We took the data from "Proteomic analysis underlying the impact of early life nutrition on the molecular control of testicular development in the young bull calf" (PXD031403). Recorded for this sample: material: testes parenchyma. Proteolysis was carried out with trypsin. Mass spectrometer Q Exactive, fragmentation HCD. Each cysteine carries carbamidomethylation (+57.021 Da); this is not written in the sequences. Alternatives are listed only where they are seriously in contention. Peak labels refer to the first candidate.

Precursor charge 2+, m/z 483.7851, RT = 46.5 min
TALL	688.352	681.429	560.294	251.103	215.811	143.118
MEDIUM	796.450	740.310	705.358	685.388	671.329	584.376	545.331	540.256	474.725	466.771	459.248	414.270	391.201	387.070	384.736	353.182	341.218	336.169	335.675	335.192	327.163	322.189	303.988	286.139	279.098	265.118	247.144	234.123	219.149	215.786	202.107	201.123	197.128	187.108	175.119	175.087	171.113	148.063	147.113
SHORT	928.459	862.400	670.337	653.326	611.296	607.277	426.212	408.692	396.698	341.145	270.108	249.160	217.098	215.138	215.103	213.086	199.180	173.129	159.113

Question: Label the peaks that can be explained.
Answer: 147.113 (y1 +K); 414.270 (y4 +PAV); 584.376 (y6 +GL); 681.429 (y7 +P); 341.218 (y7^2); 796.450 (y8 +D); 171.113 (b2 +AV); 286.139 (b3 +D); 143.118 (a2); 270.108 (DPG internal)

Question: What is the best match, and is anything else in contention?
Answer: AVDPGLPAVK (confidence 99%)

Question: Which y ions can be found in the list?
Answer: y1, y4, y6, y7 and y8.